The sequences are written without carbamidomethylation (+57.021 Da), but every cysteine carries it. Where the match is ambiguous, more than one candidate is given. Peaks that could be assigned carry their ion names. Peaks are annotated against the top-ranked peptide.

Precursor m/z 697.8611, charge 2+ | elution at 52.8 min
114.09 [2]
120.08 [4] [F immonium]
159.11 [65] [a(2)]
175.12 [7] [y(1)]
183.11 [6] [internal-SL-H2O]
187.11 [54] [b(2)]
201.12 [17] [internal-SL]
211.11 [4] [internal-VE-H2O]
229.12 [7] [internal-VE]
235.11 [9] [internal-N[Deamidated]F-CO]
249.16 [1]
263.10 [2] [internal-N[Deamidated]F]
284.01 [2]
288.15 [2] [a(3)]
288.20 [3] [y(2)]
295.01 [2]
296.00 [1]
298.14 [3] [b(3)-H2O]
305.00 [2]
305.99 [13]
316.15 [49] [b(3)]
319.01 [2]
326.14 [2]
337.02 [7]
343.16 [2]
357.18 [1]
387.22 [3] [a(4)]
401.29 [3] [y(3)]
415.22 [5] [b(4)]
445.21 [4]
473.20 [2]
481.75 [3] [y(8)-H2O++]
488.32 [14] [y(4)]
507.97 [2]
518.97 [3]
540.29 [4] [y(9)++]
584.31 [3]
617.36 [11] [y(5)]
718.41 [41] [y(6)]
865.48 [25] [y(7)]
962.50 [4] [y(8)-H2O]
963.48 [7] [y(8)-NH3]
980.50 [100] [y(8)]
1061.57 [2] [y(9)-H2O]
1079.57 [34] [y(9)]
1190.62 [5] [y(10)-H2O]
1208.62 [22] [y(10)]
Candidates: {"SVEVN[Deamidated]FTESLLR": 0.99}
Modifications: deamidation on N5; Elemental formula: C61H99N15O22; Calculated mass: 1393.7089 Da; Error: -0.9 ppm; Cleavages seen: 10 of 11; From protein: Programmed cell death protein 10 (PDCD10, Q9BUL8); Protein's organism: Homo sapiens; Stretches of unproven order: S1-V2

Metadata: Source organism: Homo sapiens. Proteins were digested with trypsin. The method of fragmentation was HCD.